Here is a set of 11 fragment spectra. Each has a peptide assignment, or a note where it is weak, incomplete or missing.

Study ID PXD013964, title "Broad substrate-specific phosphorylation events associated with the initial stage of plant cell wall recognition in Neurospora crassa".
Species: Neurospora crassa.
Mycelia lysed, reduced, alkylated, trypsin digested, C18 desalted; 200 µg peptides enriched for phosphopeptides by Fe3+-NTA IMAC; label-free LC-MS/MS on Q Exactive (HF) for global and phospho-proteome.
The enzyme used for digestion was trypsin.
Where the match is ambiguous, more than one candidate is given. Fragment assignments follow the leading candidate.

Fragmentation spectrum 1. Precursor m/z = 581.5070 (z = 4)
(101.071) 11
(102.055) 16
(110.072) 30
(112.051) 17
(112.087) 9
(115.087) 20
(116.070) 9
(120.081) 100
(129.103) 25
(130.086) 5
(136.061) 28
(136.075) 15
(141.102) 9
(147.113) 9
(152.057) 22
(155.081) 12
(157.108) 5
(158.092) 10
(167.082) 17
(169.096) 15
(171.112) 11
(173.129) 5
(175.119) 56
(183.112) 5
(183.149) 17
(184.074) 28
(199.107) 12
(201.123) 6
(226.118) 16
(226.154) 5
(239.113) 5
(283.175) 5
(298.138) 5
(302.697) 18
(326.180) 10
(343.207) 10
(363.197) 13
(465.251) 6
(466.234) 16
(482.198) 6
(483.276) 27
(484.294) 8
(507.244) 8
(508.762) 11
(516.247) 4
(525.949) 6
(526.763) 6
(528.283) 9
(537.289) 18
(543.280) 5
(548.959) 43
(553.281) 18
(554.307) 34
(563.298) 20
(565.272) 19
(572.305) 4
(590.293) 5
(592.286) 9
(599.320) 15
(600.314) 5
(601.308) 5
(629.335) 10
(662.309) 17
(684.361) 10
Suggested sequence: unidentified

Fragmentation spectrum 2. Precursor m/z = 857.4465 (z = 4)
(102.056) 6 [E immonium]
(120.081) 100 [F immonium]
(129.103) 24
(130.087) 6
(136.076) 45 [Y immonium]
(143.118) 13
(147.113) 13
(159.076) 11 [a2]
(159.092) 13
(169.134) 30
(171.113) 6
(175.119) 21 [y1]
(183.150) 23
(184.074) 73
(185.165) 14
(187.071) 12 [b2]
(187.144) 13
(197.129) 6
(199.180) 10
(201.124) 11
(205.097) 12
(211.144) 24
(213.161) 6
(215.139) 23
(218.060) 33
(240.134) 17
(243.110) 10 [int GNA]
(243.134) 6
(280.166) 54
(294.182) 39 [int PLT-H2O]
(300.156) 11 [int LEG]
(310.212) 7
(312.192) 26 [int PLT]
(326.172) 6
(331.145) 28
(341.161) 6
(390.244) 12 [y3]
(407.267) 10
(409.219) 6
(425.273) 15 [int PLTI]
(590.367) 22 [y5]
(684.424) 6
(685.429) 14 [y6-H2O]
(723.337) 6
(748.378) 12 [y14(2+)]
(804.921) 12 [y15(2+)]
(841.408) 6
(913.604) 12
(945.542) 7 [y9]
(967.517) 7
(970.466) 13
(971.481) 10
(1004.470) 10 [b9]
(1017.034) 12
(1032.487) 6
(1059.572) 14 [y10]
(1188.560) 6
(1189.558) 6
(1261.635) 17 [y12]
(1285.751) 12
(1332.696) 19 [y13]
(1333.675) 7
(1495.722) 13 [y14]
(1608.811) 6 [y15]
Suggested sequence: DAYNQLLEGLFGAPLTILYASDNGNAISLSKR via the M+2 peak, 75% / DAYN[Deamidated]QLLEGLFGAPLTILYASDNGNAISLSKR via the M+1 peak, 15%
A deamidated peptide is hard to tell from a heavier isotope of the unmodified one.

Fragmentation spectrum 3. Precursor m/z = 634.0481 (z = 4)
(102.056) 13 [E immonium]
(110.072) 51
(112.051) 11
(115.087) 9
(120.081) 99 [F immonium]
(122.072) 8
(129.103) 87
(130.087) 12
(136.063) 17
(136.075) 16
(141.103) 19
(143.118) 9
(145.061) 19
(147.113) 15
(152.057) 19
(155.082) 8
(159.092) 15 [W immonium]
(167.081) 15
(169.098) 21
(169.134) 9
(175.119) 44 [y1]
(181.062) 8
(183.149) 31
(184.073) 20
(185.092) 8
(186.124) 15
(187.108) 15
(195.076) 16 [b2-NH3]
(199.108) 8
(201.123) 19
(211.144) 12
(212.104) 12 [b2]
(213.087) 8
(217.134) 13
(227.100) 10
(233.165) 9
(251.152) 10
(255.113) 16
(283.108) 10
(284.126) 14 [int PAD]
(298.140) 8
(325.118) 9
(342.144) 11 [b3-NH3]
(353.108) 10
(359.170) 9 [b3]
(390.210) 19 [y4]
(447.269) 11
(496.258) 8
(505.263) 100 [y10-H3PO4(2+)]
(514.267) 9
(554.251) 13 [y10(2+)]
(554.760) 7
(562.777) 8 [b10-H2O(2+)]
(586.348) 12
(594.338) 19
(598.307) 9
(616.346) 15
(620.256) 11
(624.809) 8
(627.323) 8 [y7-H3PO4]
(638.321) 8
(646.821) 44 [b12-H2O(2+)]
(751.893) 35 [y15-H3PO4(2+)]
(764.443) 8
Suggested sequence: NPFWDSGKPLPADPERPGT[Phospho]GGTR via the M+1 peak, 90%

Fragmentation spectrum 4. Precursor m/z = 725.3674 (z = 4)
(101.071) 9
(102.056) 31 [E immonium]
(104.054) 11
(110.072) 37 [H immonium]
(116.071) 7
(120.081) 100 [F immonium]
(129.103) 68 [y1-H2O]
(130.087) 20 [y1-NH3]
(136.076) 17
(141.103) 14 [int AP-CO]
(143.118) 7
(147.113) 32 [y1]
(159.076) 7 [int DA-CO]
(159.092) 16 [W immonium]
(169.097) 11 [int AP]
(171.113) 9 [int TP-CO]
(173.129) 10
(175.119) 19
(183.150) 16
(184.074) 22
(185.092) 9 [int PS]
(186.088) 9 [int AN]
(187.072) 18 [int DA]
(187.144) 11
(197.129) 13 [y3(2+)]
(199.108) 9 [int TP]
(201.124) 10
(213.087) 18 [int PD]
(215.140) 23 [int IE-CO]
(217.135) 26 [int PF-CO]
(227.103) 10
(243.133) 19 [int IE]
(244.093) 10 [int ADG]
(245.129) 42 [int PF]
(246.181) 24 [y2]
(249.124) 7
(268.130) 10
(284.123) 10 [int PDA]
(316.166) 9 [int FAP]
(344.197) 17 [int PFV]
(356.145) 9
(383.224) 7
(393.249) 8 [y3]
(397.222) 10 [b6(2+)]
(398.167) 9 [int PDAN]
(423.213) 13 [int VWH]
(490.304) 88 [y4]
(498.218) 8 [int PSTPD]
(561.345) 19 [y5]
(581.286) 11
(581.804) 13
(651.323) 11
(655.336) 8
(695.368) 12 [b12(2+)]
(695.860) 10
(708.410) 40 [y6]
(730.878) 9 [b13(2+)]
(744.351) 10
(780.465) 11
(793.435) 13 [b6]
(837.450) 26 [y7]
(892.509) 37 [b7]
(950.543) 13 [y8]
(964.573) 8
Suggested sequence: KIEVWHVPSTPDANADGELEFAPFVK via the M+2 peak, 60% / KIEVWHVPSTPDAN[Deamidated]ADGELEFAPFVK via the M+1 peak, 30%
A deamidated peptide is hard to tell from a heavier isotope of the unmodified one.

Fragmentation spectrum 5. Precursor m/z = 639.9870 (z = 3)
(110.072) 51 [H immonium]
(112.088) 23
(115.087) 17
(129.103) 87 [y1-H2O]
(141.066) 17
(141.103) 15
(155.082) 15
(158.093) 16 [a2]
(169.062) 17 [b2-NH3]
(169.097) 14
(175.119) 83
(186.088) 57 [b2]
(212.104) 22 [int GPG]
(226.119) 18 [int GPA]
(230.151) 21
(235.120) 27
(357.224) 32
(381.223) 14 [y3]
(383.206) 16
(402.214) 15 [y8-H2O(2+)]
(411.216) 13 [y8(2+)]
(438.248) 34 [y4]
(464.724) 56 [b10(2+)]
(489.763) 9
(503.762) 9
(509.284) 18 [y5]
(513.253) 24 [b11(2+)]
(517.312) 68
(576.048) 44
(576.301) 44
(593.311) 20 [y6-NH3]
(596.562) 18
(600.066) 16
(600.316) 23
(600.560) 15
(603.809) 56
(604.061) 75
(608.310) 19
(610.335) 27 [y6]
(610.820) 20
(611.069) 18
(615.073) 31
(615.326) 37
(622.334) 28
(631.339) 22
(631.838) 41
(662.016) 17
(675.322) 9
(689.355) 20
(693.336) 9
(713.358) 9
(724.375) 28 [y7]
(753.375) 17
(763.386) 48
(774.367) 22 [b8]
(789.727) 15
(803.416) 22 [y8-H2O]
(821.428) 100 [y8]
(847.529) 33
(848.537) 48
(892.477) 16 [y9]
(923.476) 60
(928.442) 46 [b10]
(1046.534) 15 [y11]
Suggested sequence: ANLGHHSGPGPAPNTAGPHK via the M+1 peak, 99%

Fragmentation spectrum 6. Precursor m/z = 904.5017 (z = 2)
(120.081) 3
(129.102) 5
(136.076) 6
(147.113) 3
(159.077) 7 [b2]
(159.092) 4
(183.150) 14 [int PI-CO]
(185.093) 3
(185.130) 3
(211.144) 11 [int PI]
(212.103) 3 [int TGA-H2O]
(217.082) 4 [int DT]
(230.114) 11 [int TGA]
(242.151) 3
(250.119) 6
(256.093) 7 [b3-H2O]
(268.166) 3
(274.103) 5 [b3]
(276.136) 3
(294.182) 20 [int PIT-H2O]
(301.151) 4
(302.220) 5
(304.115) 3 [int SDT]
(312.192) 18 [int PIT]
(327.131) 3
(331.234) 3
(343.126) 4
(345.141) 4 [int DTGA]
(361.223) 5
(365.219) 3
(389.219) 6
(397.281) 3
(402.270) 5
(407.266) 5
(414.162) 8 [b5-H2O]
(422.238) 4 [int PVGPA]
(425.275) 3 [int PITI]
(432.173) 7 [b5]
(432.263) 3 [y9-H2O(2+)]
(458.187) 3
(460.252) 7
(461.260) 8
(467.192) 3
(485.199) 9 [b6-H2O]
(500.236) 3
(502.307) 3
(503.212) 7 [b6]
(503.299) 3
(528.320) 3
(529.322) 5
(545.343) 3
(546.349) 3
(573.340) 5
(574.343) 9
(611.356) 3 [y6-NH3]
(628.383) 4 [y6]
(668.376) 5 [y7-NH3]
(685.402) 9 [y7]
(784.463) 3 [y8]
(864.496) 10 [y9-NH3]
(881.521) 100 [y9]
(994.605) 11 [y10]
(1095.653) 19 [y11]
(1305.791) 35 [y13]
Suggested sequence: ASDTGAPITIPVGPATLGR[Methyl], 80%

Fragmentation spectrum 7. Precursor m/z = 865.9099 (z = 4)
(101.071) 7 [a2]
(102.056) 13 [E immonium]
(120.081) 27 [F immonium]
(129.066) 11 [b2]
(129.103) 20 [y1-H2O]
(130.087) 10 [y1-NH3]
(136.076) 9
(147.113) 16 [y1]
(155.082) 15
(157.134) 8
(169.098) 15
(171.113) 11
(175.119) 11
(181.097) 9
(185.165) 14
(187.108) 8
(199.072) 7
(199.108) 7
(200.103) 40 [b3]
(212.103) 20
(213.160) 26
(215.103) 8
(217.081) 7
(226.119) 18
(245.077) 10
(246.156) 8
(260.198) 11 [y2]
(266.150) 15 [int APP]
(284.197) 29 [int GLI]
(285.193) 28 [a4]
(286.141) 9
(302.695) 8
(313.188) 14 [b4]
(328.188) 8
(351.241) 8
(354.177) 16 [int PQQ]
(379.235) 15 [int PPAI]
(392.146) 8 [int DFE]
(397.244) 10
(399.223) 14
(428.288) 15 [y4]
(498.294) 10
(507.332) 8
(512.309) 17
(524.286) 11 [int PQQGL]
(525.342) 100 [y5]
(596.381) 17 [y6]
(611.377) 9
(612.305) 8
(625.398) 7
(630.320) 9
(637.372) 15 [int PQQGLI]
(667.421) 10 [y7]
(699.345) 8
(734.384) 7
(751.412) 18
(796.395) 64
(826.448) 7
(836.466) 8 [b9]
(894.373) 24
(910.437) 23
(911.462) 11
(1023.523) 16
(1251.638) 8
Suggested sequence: AGAIPQQGLINPTATDFEDVDVS[Phospho]EDEAAPPAIK via the M+1 peak, 45% / AGAIPQQGLINPT[Phospho]ATDFEDVDVSEDEAAPPAIK via the M+1 peak, 25% / AGAIPQQGLINPTAT[Phospho]DFEDVDVSEDEAAPPAIK via the M+1 peak, 20%
The site of the modification is ambiguous.

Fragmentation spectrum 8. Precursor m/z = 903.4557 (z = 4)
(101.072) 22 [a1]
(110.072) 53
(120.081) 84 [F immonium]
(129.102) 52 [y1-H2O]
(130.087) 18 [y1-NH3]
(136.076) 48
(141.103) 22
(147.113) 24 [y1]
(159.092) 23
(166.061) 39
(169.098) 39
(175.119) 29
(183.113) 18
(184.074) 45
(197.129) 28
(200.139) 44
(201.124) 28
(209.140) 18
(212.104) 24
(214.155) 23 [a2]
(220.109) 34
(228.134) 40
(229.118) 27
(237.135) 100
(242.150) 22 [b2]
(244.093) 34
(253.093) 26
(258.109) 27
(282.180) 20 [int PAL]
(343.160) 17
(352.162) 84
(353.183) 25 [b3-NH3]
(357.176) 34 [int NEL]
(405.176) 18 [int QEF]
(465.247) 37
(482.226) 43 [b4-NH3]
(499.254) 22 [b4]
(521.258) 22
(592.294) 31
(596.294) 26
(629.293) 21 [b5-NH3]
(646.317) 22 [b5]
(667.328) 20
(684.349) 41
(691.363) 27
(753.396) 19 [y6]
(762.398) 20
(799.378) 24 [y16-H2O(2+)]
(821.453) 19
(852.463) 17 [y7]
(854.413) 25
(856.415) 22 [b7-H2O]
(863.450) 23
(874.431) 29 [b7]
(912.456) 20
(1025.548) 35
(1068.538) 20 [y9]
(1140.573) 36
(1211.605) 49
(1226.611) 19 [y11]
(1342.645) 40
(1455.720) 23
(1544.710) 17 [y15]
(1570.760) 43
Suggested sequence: QIQEFIDLN[Deamidated]PALANELLAASGSSGTTDVMEAFKK via the M+1 peak, 40% / QIQEFIDLNPALAN[Deamidated]ELLAASGSSGTTDVMEAFKK via the M+1 peak, 25% / QIQEFIDLNPALANELLAASGSSGTTDVMEAFKK via the M+2 peak, 25%
A deamidated peptide is hard to tell from a heavier isotope of the unmodified one.

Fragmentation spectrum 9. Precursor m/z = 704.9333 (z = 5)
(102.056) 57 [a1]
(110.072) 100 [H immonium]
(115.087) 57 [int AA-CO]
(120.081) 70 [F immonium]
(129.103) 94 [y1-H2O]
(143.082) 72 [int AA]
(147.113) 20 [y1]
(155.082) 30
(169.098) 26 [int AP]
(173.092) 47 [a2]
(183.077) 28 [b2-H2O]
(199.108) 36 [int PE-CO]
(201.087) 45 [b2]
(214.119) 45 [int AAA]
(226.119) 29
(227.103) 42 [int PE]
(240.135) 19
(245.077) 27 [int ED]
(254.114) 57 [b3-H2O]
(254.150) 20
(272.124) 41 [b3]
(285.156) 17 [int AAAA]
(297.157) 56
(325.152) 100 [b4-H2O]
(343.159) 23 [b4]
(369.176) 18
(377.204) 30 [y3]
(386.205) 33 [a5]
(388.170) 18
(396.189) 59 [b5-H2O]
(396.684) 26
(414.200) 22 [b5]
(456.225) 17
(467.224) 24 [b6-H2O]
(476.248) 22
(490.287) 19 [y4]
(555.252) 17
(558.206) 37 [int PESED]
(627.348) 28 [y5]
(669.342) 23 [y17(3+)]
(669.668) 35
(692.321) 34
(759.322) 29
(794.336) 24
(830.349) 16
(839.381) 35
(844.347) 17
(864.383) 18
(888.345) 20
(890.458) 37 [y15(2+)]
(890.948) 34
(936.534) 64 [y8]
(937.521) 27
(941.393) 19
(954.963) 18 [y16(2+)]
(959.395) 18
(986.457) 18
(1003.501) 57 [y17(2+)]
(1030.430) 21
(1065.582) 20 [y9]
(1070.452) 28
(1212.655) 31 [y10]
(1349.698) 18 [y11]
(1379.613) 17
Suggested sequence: EAAAAAAAEKGEEDEAPESEDVHFEPVIHLTEK via the M+1 peak, 90%

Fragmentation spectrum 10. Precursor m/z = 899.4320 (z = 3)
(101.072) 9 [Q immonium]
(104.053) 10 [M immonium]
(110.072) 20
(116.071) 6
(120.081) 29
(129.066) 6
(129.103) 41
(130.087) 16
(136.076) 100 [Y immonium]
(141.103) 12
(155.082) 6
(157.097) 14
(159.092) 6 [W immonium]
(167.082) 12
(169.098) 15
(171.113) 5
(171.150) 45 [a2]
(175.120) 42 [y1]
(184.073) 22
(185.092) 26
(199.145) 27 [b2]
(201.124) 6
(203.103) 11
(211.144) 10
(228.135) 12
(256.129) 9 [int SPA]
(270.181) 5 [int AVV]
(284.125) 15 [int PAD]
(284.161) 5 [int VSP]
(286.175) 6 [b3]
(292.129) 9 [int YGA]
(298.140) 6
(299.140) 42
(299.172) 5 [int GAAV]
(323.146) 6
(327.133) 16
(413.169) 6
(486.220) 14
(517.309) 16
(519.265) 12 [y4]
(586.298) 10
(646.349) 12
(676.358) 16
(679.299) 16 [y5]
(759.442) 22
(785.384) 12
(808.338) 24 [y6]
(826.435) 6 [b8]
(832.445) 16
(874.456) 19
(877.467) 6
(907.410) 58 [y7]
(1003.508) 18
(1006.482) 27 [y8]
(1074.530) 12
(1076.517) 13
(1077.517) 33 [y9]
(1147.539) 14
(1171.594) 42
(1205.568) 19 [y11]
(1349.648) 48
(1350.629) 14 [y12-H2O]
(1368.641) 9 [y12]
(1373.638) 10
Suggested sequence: VVSPADKELMEQYGAAVVEC[Carbamidomethyl]SWAR via the M+1 peak, 95% / VVSPADKELMEQ[Deamidated]YGAAVVEC[Carbamidomethyl]SWAR, 5%
A deamidated peptide is hard to tell from a heavier isotope of the unmodified one.

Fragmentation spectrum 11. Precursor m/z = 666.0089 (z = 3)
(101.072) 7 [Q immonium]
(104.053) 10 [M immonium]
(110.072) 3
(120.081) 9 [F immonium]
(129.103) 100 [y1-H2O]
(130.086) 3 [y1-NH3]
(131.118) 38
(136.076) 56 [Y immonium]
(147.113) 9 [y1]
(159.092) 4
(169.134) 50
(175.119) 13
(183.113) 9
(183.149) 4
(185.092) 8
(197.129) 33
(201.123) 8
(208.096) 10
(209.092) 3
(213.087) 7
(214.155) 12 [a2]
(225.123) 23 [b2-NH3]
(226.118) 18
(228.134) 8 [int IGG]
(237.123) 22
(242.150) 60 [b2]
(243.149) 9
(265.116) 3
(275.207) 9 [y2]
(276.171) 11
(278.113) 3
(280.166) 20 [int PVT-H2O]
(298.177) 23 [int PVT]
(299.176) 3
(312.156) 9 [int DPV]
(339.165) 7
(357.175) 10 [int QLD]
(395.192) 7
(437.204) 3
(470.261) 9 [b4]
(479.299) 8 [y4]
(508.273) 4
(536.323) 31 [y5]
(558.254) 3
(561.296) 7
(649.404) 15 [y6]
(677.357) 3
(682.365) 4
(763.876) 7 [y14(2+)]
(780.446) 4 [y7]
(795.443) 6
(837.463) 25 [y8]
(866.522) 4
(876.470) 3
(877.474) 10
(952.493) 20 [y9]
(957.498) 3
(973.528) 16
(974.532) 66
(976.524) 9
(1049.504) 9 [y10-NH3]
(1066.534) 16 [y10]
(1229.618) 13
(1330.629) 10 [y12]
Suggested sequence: IQLDPVTYNN[Deamidated]GMIGGFKK, 98%